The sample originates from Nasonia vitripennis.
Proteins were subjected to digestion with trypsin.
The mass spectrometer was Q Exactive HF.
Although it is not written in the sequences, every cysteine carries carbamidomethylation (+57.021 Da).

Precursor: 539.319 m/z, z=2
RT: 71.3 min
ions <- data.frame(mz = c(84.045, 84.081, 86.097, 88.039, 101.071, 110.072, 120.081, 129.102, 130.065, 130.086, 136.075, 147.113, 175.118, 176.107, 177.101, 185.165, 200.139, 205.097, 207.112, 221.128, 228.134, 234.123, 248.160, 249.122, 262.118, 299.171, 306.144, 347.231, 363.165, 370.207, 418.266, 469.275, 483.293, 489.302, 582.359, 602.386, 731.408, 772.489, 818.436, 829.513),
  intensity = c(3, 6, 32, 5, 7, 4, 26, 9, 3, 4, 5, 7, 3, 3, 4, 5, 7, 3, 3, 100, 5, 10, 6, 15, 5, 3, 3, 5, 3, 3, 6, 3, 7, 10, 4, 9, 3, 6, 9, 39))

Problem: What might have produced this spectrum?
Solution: TFGGLIAAVTK
Estimated probability: 0.99

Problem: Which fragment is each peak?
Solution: 221.128: a(2) | 829.513: y(9) | 86.097: Imm-L/I | 120.081: Imm-F | 249.122: b(2) | 489.302: y(5) | 129.102: y(1)-H2O | 602.386: y(6) | 147.113: y(1) | 418.266: y(4) | 248.160: y(2) | 84.081: Imm-K-NH3 | 772.489: y(8) | 262.118: int. FGG | 347.231: y(3) | 228.134: int. GGL | 130.086: y(1)-NH3 | 177.101: int. FG-CO | 205.097: int. FG | 731.408: b(8) | 306.144: b(3) | 363.165: b(4)

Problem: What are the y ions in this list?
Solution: y1, y2, y3, y4, y5, y6, y8 and y9.

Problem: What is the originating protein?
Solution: Apolipophorins (100120378, A0A7M7G5E8), residues 2527 to 2537.

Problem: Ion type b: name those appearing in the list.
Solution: b2, b3, b4 and b8.